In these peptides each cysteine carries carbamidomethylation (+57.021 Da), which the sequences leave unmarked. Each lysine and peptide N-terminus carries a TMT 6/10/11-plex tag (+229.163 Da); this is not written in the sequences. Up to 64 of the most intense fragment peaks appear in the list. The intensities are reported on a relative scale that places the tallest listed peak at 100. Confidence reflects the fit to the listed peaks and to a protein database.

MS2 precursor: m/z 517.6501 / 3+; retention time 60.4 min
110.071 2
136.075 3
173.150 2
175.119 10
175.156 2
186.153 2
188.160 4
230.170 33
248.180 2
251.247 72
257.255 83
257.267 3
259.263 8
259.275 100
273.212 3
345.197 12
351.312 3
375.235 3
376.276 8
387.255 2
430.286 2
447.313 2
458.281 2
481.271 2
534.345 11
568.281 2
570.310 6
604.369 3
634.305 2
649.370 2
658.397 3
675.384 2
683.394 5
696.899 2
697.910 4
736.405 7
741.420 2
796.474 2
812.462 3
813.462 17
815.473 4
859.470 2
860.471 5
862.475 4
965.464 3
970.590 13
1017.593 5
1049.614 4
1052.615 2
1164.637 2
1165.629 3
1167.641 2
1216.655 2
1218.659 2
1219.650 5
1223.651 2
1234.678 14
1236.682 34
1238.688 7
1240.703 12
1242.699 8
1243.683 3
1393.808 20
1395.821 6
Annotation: 230.170: whole tag; 345.197: b1; 376.276: y1; 430.286: a2; 447.313: y2; 458.281: b2; 534.345: y3; 649.370: y4; 736.405: y5; 1017.593: b5
Hits: {"DLKSDSAK": "90%"}
Elemental formula: C59[13C]12H122N13[15N]3O21 | Error: +0.0 ppm | Intensity explained: 14% | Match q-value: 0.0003 | Order not fixed by the main ion series: none

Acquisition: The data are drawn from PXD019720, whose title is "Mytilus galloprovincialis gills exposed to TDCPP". The biological material was derived from Mytilus galloprovincialis. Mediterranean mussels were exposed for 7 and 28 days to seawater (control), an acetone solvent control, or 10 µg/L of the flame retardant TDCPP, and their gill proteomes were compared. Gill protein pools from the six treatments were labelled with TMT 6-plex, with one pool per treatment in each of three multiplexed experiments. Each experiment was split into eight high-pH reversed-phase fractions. Conditions of this sample: run type: fraction series; material: gills; mixed conditions: control, solvent control (acetone) and TDCPP 10 µg/L at 7 and 28 days; extract: high pH reversed-phase peptide fraction; fraction: fraction 5. Proteolysis was carried out with trypsin. Instrument used: LTQ Orbitrap Elite.